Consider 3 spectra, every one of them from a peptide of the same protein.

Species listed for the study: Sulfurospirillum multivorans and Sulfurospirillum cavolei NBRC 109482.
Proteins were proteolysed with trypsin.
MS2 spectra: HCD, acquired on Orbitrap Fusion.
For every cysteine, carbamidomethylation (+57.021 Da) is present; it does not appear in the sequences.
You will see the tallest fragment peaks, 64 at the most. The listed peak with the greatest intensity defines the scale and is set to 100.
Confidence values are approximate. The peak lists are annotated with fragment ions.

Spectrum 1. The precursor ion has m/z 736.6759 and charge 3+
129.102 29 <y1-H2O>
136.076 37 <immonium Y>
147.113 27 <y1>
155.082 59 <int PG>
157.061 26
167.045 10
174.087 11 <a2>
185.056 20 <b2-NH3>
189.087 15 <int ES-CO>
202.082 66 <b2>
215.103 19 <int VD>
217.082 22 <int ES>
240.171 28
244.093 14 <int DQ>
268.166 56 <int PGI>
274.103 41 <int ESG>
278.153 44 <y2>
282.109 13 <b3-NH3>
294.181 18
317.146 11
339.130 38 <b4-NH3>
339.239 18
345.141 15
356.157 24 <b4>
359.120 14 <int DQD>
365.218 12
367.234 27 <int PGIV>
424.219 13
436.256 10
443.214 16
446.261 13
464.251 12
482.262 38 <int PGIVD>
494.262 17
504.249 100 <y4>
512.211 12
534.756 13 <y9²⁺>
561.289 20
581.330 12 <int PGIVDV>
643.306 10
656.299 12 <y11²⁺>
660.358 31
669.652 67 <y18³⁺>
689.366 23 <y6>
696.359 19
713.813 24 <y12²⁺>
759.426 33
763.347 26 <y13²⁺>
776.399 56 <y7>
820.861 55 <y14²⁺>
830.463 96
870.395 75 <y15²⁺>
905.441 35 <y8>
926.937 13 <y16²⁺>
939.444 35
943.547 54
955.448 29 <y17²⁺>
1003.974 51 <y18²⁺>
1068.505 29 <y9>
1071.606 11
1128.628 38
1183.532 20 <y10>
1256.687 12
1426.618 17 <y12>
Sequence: SNPGIVDVDQDYESGKPEMK, probability 0.99

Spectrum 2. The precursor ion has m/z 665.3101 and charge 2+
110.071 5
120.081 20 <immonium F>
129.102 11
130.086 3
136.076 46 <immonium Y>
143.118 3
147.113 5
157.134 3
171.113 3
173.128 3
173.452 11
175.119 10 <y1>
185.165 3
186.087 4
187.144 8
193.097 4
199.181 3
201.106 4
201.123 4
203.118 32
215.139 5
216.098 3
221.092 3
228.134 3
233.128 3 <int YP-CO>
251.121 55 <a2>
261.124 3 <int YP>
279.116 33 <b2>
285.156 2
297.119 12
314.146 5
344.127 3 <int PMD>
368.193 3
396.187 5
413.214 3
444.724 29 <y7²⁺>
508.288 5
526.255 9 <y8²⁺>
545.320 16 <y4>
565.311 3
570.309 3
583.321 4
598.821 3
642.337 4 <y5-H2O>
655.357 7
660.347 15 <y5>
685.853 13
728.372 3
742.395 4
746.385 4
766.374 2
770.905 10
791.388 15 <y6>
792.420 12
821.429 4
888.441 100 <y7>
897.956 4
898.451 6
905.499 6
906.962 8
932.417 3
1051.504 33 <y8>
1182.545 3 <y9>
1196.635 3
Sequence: FMYPMDAWLR, probability 0.99
Likely co-fragmented peptide: QGQVIGYVGNTGLSSGPHLHFGLYR, 4+, precursor 665.10. Ions: b2 186.087, b3 314.146, b4 413.214, y4 508.288, b6 583.321, y5 655.357, b7 746.385, y6 792.420, y7 905.499, y10 1196.635

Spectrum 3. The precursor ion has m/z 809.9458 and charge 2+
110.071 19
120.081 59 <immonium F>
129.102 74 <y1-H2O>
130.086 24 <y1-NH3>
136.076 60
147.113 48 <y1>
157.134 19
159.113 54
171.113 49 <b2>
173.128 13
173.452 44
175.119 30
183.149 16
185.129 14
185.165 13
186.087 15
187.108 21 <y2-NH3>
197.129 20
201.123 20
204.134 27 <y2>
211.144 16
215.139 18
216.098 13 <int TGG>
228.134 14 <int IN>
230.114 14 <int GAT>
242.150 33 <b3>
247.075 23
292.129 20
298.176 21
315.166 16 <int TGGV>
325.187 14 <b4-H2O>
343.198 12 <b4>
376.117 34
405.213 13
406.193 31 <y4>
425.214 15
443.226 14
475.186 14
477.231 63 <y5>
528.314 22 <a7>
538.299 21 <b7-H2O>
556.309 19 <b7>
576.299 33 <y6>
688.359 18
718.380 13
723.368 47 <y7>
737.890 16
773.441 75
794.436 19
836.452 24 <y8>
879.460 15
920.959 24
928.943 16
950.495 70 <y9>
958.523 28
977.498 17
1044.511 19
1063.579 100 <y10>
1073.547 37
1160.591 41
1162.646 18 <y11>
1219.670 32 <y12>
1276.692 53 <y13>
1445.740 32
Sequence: LGATGGVINLFVASDGK, probability 0.99
Likely co-fragmented peptide: QYIYTPLVSTSVDGQPSESLLK, 3+, precursor 809.09. Ions: b2 292.129, b3 405.213, y7 773.441, b7 879.460, y9 958.523, y10 1073.547

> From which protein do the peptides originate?
Lipooligosaccharide nodulation factor exporter, NolG-like (SMUL_1712, A0AA86ANR0, Sulfurospirillum multivorans).

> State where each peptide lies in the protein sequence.
LGATGGVINLFVASDGK (127-143), SNPGIVDVDQDYESGKPEMK (672-691), FMYPMDAWLR (991-1000).

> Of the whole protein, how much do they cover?
47 out of 1008 residues (5%).